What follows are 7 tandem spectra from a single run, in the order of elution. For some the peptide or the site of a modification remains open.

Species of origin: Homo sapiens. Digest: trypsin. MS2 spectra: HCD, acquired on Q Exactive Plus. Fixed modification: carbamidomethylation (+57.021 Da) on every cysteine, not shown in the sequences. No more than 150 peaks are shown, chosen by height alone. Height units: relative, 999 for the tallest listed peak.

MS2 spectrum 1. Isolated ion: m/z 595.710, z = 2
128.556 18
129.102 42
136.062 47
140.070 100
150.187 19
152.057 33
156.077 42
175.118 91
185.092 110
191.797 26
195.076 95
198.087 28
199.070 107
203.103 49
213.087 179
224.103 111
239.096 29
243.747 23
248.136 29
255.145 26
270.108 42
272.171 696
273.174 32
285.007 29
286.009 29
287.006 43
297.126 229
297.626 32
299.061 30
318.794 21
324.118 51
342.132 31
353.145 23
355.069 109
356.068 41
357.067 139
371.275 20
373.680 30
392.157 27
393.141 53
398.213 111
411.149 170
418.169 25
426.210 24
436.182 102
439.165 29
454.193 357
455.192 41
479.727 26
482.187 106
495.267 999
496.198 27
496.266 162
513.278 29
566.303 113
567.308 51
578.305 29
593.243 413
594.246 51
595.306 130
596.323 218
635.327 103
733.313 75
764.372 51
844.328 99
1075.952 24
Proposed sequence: ETES(ph)APGS(ph)PR
Probability: 60%
Lower-ranked matches: ET(ph)ESAPGS(ph)PR (prob. 40%)
Source protein: La-related protein 1 (LARP1, Q6PKG0) | Residues: 514-523 | Protein's organism: Homo sapiens
Peak labels, assuming the first: y5-H3PO4 at 495.267, y2 at 272.171, y5 at 593.243, y5^2 at 297.126, b2-H2O at 213.087, y5-H3PO4+i at 496.266, y6-H3PO4 at 566.303, y4-H3PO4 at 398.213, y1 at 175.118, y5+i at 594.246, y6-H3PO4+i at 567.308, a2 at 203.103, y2+i at 273.174, y5^2+i at 297.626, b3-H2O at 342.132, y3 at 439.165, y5-H3PO4^2 at 248.136, y4 at 496.198, y2-NH3 at 255.145

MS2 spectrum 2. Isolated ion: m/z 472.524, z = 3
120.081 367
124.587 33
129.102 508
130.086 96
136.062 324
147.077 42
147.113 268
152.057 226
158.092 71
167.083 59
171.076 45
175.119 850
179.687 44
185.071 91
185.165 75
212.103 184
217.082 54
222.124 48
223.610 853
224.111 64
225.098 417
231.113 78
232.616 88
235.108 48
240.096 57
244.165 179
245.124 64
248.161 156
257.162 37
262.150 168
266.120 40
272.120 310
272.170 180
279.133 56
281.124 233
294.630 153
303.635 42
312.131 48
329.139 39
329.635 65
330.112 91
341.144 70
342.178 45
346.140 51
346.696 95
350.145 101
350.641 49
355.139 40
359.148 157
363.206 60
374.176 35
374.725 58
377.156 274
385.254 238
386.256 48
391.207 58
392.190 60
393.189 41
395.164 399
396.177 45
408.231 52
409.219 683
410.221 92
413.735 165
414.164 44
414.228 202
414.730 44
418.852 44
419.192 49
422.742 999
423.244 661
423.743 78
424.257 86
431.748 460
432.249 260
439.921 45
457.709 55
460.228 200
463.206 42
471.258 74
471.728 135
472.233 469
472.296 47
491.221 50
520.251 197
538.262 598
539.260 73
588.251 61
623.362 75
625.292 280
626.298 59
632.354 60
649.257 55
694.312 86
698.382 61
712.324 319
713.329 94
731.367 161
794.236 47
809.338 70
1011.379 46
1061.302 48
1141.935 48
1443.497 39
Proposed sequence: HSST(ph)PNSSEFSR
Probability: 95%
Lower-ranked matches: HSS(ph)TPNSSEFSR (prob. 5%)
Modifications: phosphorylation on T4 | Intensity explained: 31% | Backbone bonds with an ion: 8 of 11 | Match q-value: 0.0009 | Source protein: Protein SREK1IP1 (SREK1IP1, Q8N9Q2) | Residues: 143-154 | Protein's organism: Homo sapiens | Residues whose order the peaks leave open: H1-S2, T4-N6
Peak labels, assuming the first: y1 at 175.119, y3 at 409.219, y4 at 538.262, b2 at 225.098, b4-H3PO4 at 395.164, Imm-F at 120.081, y6 at 712.324, y5 at 625.292, y4-H2O at 520.251, y2 at 262.150, y6+i at 713.329, y3+i at 410.221, y6-H2O at 694.312, y4+i at 539.260, y1-NH3 at 158.092, y7-NH3 at 809.338, y2-NH3 at 245.124, y3-NH3 at 392.190, y5+i at 626.298, y3-H2O at 391.207, b3 at 312.131, b6-H3PO4^2 at 303.635

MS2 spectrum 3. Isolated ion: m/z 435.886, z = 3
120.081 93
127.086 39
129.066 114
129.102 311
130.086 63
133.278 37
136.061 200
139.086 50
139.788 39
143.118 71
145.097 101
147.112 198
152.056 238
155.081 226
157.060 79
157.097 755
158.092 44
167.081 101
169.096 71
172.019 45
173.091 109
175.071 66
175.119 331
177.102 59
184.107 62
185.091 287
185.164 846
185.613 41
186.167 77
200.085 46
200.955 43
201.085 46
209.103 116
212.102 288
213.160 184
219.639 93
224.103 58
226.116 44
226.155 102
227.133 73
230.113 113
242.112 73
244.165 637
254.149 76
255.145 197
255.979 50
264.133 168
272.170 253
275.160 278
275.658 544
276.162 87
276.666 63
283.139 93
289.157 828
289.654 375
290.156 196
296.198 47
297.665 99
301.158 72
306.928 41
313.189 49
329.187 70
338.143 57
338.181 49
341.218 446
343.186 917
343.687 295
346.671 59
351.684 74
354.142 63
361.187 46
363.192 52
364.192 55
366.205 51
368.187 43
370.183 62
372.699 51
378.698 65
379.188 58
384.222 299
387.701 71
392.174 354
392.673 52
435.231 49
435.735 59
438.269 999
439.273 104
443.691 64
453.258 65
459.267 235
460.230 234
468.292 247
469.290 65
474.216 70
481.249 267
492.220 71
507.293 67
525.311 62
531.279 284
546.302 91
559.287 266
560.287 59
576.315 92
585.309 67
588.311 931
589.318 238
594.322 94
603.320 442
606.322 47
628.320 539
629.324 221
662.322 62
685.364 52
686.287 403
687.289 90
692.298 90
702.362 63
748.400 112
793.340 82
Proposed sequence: LVGATATSS(ph)PPPK
Probability: 65%
Lower-ranked matches: LVGATATS(ph)SPPPK (prob. 30%)
Source protein: UAP56-interacting factor (FYTTD1, Q96QD9) | Residues: 8-20 | Protein's organism: Homo sapiens
Peak labels, assuming the first: y4 at 438.269, a2 at 185.164, y2 at 244.165, b4 at 341.218, y1-H2O at 129.102, int(GAT-H2O) at 212.102, y1 at 147.112, b2 at 213.160, int(GAT) at 230.113, y4+i at 439.273, y2-H2O at 226.155, y6-H3PO4^2 at 297.665, y6-H3PO4 at 594.322, y4^2 at 219.639, y6 at 692.298, y7 at 793.340, a2+i at 186.167, y5-H3PO4^2 at 254.149, y9-H2O^2 at 474.216, y5-H3PO4 at 507.293, y1-NH3 at 130.086, y6-NH3^2 at 338.143

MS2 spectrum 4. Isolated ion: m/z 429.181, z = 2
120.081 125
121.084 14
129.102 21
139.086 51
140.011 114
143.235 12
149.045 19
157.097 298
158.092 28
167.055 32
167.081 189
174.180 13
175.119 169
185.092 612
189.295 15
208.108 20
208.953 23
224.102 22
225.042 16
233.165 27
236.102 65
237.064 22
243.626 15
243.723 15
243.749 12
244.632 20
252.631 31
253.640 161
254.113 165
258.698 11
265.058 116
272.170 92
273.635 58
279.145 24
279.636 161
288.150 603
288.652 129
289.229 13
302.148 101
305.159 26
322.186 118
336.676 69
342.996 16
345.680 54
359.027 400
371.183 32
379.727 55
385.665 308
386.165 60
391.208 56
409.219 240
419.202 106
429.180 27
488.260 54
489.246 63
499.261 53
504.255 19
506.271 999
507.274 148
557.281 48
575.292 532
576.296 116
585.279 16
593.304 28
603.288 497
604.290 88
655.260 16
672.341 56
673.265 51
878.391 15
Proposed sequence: SPS(ph)PSFR
Probability: 99%
Modifications: phosphorylation on S3 | Intensity explained: 70% | Backbone bonds with an ion: 6 of 6 | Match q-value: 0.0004 | Source protein: Choline-phosphate cytidylyltransferase A (PCYT1A, P49585) | Residues: 329-335 | Protein's organism: Homo sapiens | Residues whose order the peaks leave open: none
Peak labels: y4 at 506.271, b2 at 185.092, y5-H3PO4^2 at 288.150, y5-H3PO4 at 575.292, y6^2 at 385.665, a2 at 157.097, y3 at 409.219, b2-H2O at 167.081, y1 at 175.119, b3-H3PO4 at 254.113, y4^2 at 253.640, y4+i at 507.274, y5-H3PO4^2+i at 288.652, Imm-F at 120.081, y2 at 322.186, int(PS(ph)) at 265.058, y5-H3PO4+i at 576.296, y6-H3PO4^2 at 336.676, y4-NH3 at 489.246, y6^2+i at 386.165, y6-H3PO4 at 672.341, y3-H2O at 391.208, y4-H2O at 488.260, y5 at 673.265, y1-NH3 at 158.092, precursor^2 at 429.180, y2-NH3 at 305.159, int(PS(ph)-CO) at 237.064, y4-H2O^2 at 244.632, y5-H2O at 655.260, Imm-F+i at 121.084

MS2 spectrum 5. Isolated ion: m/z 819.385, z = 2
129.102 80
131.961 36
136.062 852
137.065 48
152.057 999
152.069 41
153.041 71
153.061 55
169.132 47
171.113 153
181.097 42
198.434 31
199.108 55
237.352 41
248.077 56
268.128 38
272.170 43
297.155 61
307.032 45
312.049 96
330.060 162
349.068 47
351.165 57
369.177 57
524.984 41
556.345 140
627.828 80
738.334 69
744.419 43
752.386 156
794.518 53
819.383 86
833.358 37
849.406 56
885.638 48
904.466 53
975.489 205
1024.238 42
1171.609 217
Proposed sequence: TPST(ph)PVACSTPAQLK
Probability: 70%
Lower-ranked matches: T(ph)PSTPVACSTPAQLK (prob. 15%); TPS(ph)TPVACSTPAQLK (prob. 10%)
Source protein: ATPase family AAA domain-containing protein 2 (ATAD2, Q6PL18) | Residues: 1149-1163 | Protein's organism: Homo sapiens
Peak labels, assuming the first: y11 at 1171.609, y9 at 975.489, a2 at 171.113, y5 at 556.345, precursor^2 at 819.383, y12-H3PO4^2 at 627.828, y1-H2O at 129.102, int(PAQ) at 297.155, b4-H3PO4 at 369.177, b2 at 199.108, y8 at 904.466, y7 at 744.419, b2-H2O at 181.097, b3-H2O at 268.128

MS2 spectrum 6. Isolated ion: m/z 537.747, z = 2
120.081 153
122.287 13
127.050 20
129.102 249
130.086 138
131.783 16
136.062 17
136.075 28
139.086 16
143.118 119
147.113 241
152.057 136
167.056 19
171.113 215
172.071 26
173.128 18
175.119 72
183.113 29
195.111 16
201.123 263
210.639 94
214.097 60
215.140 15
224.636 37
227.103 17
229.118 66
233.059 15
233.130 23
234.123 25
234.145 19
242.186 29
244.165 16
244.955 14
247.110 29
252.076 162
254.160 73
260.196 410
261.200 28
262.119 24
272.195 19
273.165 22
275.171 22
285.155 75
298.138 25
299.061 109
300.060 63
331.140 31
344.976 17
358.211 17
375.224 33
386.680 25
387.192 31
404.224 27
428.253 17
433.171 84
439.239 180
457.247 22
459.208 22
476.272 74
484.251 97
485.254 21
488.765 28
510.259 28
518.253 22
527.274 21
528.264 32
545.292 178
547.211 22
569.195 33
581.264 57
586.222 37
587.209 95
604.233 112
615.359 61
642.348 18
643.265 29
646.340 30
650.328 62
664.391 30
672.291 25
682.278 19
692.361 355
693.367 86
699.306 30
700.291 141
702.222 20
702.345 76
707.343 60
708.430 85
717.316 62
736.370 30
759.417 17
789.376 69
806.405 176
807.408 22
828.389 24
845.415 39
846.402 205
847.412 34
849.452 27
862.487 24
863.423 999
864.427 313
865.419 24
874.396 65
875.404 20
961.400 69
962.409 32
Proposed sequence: IGNFS(ph)TDIK
Probability: 98%
Modifications: phosphorylation on S5 | Intensity explained: 56% | Backbone bonds with an ion: 8 of 8 | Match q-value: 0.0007 | Source protein: Plastin-2 (LCP1, P13796) | Residues: 286-294 | Protein's organism: Homo sapiens | Residues whose order the peaks leave open: none
Peak labels: y8-H3PO4 at 863.423, y2 at 260.196, y6-H3PO4 at 692.361, y8-H3PO4+i at 864.427, int(DI-CO) at 201.123, y1-H2O at 129.102, y1 at 147.113, b2 at 171.113, y5-H3PO4 at 545.292, y7-H3PO4 at 806.405, Imm-F at 120.081, y1-NH3 at 130.086, a2 at 143.118, y6-H3PO4+i at 693.367, b3 at 285.155, y4 at 476.272, y8 at 961.400, int(DI) at 229.118, b7-H3PO4 at 717.316, y3 at 375.224, y8+i at 962.409, y5 at 643.265, y2-H2O at 242.186, y2+i at 261.200, int(GN) at 172.071, int(NF-CO) at 234.123, int(NF) at 262.119, y7-H3PO4+i at 807.408

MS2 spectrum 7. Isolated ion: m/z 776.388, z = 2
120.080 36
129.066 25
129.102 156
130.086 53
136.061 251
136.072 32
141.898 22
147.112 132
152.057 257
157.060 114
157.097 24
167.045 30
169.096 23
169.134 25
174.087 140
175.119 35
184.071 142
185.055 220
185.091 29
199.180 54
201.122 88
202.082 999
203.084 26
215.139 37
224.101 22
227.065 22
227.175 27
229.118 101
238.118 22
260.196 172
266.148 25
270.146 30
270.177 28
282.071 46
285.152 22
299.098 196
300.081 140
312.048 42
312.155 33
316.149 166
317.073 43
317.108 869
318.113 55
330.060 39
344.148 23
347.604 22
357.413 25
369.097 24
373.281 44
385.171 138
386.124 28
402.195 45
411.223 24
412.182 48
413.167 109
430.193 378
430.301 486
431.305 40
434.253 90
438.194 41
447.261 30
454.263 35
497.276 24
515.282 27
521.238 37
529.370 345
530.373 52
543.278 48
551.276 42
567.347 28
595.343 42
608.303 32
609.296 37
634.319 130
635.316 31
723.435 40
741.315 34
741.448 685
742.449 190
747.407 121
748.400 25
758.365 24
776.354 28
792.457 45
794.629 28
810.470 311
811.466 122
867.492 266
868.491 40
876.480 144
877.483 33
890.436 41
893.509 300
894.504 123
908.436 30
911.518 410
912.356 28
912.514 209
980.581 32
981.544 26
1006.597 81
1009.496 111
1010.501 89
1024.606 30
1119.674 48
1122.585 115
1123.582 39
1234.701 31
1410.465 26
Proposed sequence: NSDLLTS(ph)PDVGLLK
Probability: 99%
Modifications: phosphorylation on S7 | Intensity explained: 69% | Backbone bonds with an ion: 10 of 13 | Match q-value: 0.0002 | Source protein: Transcription factor Jun (JUN, P05412) | Residues: 57-70 | Protein's organism: Homo sapiens | Residues whose order the peaks leave open: N1-S2, T6-S7, P8-D9
Peak labels: b2 at 202.082, b3 at 317.108, y7 at 741.448, y4 at 430.301, y9-H3PO4 at 911.518, b4 at 430.193, y5 at 529.370, y8-H3PO4 at 810.470, b2-NH3 at 185.055, y9-H3PO4+i at 912.514, b3-H2O at 299.098, y7+i at 742.449, y2 at 260.196, int(SDL) at 316.149, y1-H2O at 129.102, b2-H2O at 184.071, a2 at 174.087, b3-NH3 at 300.081, y1 at 147.112, y8-H3PO4+i at 811.466, y10 at 1122.585, y9 at 1009.496, b4-NH3 at 413.167, int(DL) at 229.118, y9+i at 1010.501, int(DL-CO) at 201.122, b3+i at 318.113, int(LL-CO) at 199.180, y1-NH3 at 130.086, y5+i at 530.373, b4-H2O at 412.182, b5 at 543.278, a4 at 402.195, y3 at 373.281, int(PDVGLL) at 595.343, y8-H2O at 890.436, y7-H2O at 723.435, y4+i at 431.305, y10+i at 1123.582, int(LT) at 215.139, int(PDV) at 312.155, y10-H3PO4 at 1024.606, a5 at 515.282, int(LL) at 227.175, b2+i at 203.084, int(VG) at 157.097